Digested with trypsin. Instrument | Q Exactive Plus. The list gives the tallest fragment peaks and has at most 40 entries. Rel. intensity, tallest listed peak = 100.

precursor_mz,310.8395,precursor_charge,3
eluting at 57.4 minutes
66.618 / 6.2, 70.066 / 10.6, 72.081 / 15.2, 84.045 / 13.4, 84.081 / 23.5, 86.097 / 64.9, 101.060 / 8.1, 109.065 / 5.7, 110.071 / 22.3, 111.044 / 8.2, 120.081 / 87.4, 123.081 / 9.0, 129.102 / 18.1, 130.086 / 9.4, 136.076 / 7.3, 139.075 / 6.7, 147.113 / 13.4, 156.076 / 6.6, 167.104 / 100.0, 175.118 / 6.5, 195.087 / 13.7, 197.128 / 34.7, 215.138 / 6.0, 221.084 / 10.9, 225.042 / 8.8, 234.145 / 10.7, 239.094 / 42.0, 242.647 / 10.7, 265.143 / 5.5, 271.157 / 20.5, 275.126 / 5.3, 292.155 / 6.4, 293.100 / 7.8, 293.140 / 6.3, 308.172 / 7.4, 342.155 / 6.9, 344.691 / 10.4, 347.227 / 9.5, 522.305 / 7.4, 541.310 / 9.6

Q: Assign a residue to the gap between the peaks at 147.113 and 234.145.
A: The spacing of 87.032 matches serine (S), whose residue mass is 87.032.

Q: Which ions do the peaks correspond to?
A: 147.113 y1+ +K, 234.145 y2+ +S, 347.227 y3+ +L, 242.647 y4++ +H, 541.310 y5+ +G, 271.157 y5++, 344.691 y6++ +F, 129.102 y1-H2O+, 130.086 y1-NH3+, 109.065 y2-NH3++, 215.138 a2+, 195.087 internal GH, 308.172 internal GHL, 342.155 internal FGH, 84.045 imm(E-H2O), 84.081 imm(K-NH3), 86.097 imm(L/I), 110.071 imm(H), 120.081 imm(F)

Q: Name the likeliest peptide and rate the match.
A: ELFGHLSK (very strong, 99%)

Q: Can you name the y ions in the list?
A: y1, y2, y3, y4, y5 and y6.

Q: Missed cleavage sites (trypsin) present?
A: No missed sites.

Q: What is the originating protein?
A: Inhibitor of nuclear factor kappa-B kinase subunit alpha (Chuk, Q60680), residues 603 to 610.